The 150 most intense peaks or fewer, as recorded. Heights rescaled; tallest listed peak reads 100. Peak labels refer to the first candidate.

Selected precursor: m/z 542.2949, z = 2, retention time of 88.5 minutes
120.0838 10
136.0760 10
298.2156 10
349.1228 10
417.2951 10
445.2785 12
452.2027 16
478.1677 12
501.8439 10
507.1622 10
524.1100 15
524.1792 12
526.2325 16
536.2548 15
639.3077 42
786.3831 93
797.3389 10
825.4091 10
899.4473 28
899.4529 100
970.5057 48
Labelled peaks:
m/z 120.0838: F immonium
m/z 136.0760: Y immonium
m/z 298.2156: b3
m/z 445.2785: b4
m/z 639.3077: y5
m/z 786.3831: y6
m/z 899.4529: y7
m/z 970.5057: y8
Rank 1: LALFAETYR (prob. 99%)
Modifications: none | Monoisotopic mass: 1082.5760 Da | Share of listed intensity explained: 65%

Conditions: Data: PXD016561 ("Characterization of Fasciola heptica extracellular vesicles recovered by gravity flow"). The sample was sourced from Fasciola hepatica. Sample details: material: extracellular vesicles from excretory-secretory products; time: adult stage, 5 h culture; extract: gravity flow dialysis isolation. Digest: trypsin.